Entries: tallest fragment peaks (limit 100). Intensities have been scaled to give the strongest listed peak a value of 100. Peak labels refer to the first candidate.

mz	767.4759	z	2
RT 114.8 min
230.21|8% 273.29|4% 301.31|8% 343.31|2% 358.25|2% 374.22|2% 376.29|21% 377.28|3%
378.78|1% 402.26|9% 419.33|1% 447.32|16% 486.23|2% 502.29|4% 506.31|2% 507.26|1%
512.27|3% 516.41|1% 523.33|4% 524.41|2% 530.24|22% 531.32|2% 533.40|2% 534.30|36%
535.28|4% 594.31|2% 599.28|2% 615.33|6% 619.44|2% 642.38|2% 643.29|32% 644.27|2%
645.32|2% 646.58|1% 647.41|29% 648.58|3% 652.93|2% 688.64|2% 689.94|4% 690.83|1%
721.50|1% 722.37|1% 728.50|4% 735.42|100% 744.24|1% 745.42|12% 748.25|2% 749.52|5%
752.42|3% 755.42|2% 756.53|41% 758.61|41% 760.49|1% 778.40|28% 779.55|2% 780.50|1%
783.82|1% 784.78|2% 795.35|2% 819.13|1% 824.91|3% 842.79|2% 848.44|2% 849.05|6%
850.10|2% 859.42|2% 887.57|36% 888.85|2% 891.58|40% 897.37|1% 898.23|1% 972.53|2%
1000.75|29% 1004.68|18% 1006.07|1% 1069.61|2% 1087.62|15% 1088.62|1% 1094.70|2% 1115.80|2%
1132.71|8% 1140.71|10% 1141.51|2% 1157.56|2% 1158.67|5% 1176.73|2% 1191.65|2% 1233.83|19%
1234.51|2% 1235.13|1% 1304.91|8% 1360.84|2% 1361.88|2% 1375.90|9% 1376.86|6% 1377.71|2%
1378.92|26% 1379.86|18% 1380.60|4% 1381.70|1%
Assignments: y1 +K(tmt) = 376.29; y2 +A = 447.32; y3 +S = 534.30; y4 +L = 647.41; y5 +M = 778.40; y6 +L = 891.58; y7 +L = 1004.68; y8 +Q = 1132.71; y9 +T = 1233.83; b1 +(tmt)-A = 301.31; b2 +T = 402.26; b3 +Q = 530.24; b4 +L = 643.29; b5 +L = 756.53; b6 +M = 887.57; b7 +L = 1000.75; b8 +S = 1087.62; b9 +A = 1158.67; y8-NH3 = 1115.80; b3-H2O = 512.27; b8-H2O = 1069.61; b9-H2O = 1140.71; a1 = 273.29; a3 = 502.29; a4 = 615.33; a5 = 728.50; prec-H2O 2+ = 758.61; y1 M+1 = 377.28; b3 M+1 = 531.32; y3 M+1 = 535.28; b4 M+1 = 644.27; y4 M+1 = 648.58; y5 M+1 = 779.55; b8 M+1 = 1088.62; b9-H2O M+1 = 1141.51
Peptide call: (tmt)-ATQLLMLSAK(tmt)
Probability correct: 99%
Calculated mass: 1532.9366 Da | Error: +0.4 ppm | Matched intensity: 63% | Cleavages seen: 9 of 9 | Precursor neutral mass: 1532.937 Da | Order not shown by the fragments: none

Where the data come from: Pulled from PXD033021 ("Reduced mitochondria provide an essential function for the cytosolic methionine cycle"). Source organism: Paratrimastix pyriformis. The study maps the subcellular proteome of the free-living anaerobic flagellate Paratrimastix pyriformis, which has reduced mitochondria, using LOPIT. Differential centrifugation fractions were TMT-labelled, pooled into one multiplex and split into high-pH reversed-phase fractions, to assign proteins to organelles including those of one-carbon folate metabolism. Sample details: material: cells; tmt channels: differential centrifugation subcellular fractions (LOPIT). Peptides were generated by digestion with trypsin. MS2 spectra: CID, acquired on Orbitrap Fusion. The fragment scans are low resolution (about ±0.5 m/z).